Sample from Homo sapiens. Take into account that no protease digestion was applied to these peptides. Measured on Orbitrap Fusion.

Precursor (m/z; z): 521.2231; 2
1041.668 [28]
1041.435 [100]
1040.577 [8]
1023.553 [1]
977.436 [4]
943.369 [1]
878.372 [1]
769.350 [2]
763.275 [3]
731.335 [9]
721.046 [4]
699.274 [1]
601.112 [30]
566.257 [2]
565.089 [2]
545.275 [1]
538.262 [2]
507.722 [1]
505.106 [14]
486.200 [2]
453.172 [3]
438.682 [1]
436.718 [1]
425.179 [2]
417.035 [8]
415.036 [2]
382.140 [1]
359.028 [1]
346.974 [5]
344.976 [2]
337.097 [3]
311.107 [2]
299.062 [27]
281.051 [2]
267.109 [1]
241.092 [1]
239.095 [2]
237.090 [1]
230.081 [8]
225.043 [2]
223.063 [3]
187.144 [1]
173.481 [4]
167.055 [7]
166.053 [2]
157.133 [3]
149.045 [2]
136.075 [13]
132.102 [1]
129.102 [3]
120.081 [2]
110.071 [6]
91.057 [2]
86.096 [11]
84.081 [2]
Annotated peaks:
86.096 → imm(L/I)
110.071 → imm(H)
120.081 → imm(F)
136.075 → imm(Y)
311.107 → b_2+
382.140 → b_6++
438.682 → b_7++
545.275 → y_4+
699.274 → b_6-CH4SO+
731.335 → y_6+
763.275 → b_6+
878.372 → y_7+
1041.435 → parent+
Ranking:
* YM(+15.99)GEEHLF: 90%
Modified residues: oxidation on M2 | Error: +4.1 ppm | Share of listed intensity explained: 43% | Cleavages seen: 5 of 7 | Species: Homo sapiens